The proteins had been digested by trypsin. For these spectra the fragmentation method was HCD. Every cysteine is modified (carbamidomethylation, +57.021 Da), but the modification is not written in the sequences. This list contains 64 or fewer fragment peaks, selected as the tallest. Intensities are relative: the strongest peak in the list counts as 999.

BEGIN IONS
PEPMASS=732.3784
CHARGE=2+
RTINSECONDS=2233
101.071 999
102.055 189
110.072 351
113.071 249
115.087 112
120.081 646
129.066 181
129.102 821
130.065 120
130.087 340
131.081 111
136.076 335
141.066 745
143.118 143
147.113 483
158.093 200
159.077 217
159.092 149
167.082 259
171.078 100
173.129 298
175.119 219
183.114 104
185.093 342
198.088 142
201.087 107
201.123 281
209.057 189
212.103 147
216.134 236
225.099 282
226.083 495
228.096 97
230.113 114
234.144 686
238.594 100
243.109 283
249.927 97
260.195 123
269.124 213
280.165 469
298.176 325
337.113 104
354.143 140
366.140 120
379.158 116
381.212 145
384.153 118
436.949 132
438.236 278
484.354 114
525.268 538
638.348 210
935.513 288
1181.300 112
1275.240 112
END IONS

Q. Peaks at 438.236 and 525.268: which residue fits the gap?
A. The spacing comes out at 87.032. That corresponds to serine (S), residue mass 87.032.

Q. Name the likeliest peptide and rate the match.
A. GTQNQPSLLSGFSK
ID confidence: confident, 99%
Also possible: none

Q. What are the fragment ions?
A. 147.113 (y1), 234.144 (y2), 381.212 (y3), 438.236 (y4), 525.268 (y5), 638.348 (y6), 935.513 (y9), 159.077 (b2), 129.102 (y1-H2O), 130.087 (y1-NH3), 216.134 (y2-H2O), 141.066 (b2-H2O), 269.124 (b3-H2O), 384.153 (b4-NH3), 131.081 (a2), 280.165 (PSL-H2O internal), 298.176 (PSL internal), 379.158 (SGFS internal), 101.071 (immonium Q), 120.081 (immonium F)

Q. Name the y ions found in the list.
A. y1, y2, y3, y4, y5, y6 and y9.

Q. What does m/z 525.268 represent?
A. The ion at m/z 525.268 is y5, corresponding to the last 5 residues (SGFSK), charge 1+.